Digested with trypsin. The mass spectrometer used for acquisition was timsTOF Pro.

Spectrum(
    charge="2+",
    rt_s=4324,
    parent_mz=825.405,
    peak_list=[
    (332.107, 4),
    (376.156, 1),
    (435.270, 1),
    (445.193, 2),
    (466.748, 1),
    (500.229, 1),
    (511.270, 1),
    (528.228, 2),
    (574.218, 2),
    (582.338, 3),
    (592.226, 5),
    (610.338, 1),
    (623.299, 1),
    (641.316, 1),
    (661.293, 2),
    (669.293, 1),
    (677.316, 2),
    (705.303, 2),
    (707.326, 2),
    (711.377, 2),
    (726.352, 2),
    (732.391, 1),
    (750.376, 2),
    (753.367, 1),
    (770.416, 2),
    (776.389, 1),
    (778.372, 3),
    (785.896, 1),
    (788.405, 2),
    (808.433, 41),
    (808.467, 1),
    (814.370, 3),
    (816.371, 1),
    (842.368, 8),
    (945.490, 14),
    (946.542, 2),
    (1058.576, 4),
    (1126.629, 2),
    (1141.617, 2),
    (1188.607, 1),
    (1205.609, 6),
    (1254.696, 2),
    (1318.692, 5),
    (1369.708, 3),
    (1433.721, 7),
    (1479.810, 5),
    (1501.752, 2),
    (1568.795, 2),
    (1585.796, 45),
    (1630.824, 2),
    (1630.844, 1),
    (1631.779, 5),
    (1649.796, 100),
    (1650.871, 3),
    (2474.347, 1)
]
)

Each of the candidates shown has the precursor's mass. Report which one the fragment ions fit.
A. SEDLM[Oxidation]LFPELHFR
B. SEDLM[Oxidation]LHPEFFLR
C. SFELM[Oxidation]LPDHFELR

(B)

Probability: 99%
Ions assigned:
ion	m/z
y3 +FLR	435.270
y4 +F	582.338
y5 +E	711.377
y6 +P	808.433
y7 +H	945.490
y8 +L	1058.576
y9 +M[Oxidation]	1205.609
y10 +L	1318.692
y11 +D	1433.721
b3 +SED	332.107
b4 +L	445.193
b5 +M[Oxidation]	592.226
b6 +L	705.303
b7 +H	842.368
y9-64	1141.617
y10-64	1254.696
b5-64	528.228
b5-18	574.218
b6-64	641.316
b7-64	778.372
a6	677.316
a7	814.370
precursor	1649.796
int. LM[Oxidation]LH	511.270